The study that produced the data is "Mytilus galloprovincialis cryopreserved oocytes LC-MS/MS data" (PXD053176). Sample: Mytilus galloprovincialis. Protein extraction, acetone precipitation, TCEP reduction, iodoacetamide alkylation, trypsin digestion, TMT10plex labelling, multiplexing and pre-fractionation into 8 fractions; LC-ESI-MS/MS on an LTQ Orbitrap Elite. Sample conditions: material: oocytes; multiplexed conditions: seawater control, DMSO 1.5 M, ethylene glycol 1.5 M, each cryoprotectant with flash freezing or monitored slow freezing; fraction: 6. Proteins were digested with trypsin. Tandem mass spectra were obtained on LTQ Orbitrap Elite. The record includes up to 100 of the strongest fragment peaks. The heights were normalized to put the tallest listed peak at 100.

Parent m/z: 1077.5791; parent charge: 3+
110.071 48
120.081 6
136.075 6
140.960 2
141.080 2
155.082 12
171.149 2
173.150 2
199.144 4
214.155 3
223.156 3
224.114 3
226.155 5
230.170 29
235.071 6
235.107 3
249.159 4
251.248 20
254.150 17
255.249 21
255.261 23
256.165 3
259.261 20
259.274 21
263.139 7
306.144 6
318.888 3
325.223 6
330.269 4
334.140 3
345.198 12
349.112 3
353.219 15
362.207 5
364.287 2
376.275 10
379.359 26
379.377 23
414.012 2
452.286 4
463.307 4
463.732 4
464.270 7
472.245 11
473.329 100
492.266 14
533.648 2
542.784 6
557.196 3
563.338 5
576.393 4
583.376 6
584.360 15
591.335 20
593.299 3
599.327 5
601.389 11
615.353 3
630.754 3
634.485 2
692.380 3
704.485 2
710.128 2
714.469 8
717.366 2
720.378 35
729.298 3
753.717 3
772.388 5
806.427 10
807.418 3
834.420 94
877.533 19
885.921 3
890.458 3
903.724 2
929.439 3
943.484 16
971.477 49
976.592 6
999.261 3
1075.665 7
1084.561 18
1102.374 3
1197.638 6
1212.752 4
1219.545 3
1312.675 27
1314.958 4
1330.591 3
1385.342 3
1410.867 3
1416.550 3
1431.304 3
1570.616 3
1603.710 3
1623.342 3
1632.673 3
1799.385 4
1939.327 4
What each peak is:
y1 +K[+229.1629]	376.275
y2 +P	473.329
y3 +Q	601.389
y4 +L	714.469
y5 +Y	877.533
y6 +V	976.592
y7 +V	1075.665
b1 +[+229.1629]-D	345.198
b2 +F	492.266
b3 +V	591.335
b4 +E	720.378
b5 +N	834.420
b6 +H	971.477
b7 +L	1084.561
b7 2+	542.784
b8 +L	1197.638
b8 2+	599.327
b9 +D	1312.675
y3-H2O	583.376
y3-NH3	584.360
b11-NH3 2+	772.388
a2	464.270
a3	563.338
a4	692.380
a5	806.427
a6	943.484
internal-PG	155.082
internal-VV-CO	171.149
internal-VV	199.144
internal-PGV	254.150
internal-GVV	256.165
internal-VY	263.139
internal-PGVV	353.219
internal-VVY	362.207
internal-PGVVV	452.286
internal-PGVVVY	615.353
immonium H	110.071
immonium F	120.081
immonium Y	136.075
tag ion	230.170
Best hit: [+229.1629]-DFVENHLLDFTNNNPGVVVYLQPK[+229.1629] (99%)
Modified residues: a TMT 6/10/11-plex tag on the N-terminus and a TMT 6/10/11-plex tag on K24 | Theoretical neutral mass: 3229.7177 Da | Error: -0.7 ppm | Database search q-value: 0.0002 | From protein: Large ribosomal subunit protein mL43 (MGAL_10B021273, A0A8B6CZ87) | Location: 45-68 | Species: Mytilus galloprovincialis